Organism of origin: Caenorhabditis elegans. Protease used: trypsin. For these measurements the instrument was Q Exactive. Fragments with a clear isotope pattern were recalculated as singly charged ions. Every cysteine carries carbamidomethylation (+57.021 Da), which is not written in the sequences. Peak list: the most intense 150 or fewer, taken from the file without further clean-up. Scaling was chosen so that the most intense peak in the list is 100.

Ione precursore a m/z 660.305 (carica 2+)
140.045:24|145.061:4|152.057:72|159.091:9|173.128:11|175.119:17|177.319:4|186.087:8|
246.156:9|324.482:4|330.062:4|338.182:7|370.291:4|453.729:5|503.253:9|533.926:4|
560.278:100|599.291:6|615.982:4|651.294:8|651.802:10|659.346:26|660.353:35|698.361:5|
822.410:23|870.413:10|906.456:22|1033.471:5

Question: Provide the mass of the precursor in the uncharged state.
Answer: 1318.595 Da, obtained as 2 × (m/z − 1.00728).

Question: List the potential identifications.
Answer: QGTYGDVYNFR [high, 99%]

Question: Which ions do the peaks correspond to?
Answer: 175.12 is y1, 599.29 is y4, 698.36 is y5, 870.41 is y7, 1033.47 is y8, 186.09 is b2, 651.29 is p-18^2, 651.80 is p-18^2+i